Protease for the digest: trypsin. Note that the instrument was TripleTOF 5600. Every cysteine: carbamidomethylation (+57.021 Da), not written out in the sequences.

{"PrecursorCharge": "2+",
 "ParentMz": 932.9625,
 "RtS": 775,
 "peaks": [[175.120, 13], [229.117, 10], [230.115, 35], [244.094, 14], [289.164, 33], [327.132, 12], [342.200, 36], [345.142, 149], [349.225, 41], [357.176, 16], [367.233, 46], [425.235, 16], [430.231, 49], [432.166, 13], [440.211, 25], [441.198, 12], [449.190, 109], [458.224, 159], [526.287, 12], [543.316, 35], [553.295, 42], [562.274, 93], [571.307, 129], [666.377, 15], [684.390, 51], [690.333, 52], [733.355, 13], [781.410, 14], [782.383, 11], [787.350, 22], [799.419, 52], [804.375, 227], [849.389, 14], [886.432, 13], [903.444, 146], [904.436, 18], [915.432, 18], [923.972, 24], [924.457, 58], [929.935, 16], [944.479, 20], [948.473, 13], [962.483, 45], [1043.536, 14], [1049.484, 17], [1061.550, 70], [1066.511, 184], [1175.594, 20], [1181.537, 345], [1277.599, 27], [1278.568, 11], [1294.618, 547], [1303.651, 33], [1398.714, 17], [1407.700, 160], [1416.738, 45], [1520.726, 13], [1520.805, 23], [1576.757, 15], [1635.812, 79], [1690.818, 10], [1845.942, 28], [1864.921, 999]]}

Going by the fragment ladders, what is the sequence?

The precursor's neutral mass is 1863.910 Da, given m/z 932.9625 and charge 2+.

y series, read from the C-terminus, beginning at water plus a proton (19.018):
y1 175.120: +156.102 = R
y2 289.164: +114.044 = N
y3 449.190: +160.026 = C(+57.02)
y4 562.274: +113.084 = L/I
y5 690.333: +128.059 = Q
y6 804.375: +114.042 = N
y7 903.444: +99.069 = V
y8 1066.511: +163.067 = Y
y9 1181.537: +115.026 = D
y10 1294.618: +113.081 = L/I
y11 1407.700: +113.082 = L/I
y13 1635.812: +228.112 = a gap that fits D + L/I, or E + V, or M + P (order open)
From the final y ion to the whole peptide (MH+): 229.11 = a gap that fits Q + T (order open)

Here is the b series, read from the N-terminus and starting from a proton (1.007):
b2 230.115: +229.108 = a gap that fits Q + T (order open)
b3 345.142: +115.027 = D
b4 458.224: +113.082 = L/I
b5 571.307: +113.083 = L/I
b6 684.390: +113.083 = L/I
b7 799.419: +115.029 = D
b8 962.483: +163.064 = Y
b9 1061.550: +99.067 = V
b10 1175.594: +114.044 = N
b11 1303.651: +128.057 = Q
b12 1416.738: +113.087 = L/I
b13 1576.757: +160.019 = C(+57.02)
b14 1690.818: +114.061 = N
Beyond the last b ion, up to the whole peptide (MH+, less water): 156.09 = R

The steps fix <229.108>DLLLDYVNQLCNR, where a mass stands for residues that they leave open. Each L may be isoleucine.

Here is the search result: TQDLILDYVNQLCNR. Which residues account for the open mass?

229.108 Da is TQ, whose residues add up to 229.106.
Calculated mass 1863.915 Da; observed 1863.910 Da.

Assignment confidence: 0.99
Labelled peaks: prec 1864.921, y10 1294.618, y9 1181.537, y6 804.375, y8 1066.511, y11 1407.700, b4 458.224, b3 345.142, y7 903.444, b5 571.307, y3 449.190, y4 562.274, y13 1635.812, b9 1061.550, prec-NH3 2+ 924.457, y5 690.333, b7 799.419, b6 684.390, a4 430.231, b12 1416.738, b8 962.483, b5-H2O 553.295, internal DLI 342.200, b2 230.115, a5 543.316, y2 289.164, b11 1303.651, y10-NH3 1277.599, b4-H2O 440.211, y12 1520.805, y6-NH3 787.350, b8-H2O 944.479, b10 1175.594, b12-H2O 1398.714, y8-NH3 1049.484, internal QDL 357.176, b13 1576.757, b6-H2O 666.377, b9-H2O 1043.536, internal QD 244.094, b7-H2O 781.410, y1 175.120, y3-NH3 432.166, y7-NH3 886.432, b4-NH3 441.198, b3-H2O 327.132, b7-NH3 782.383, internal DL 229.117, b14 1690.818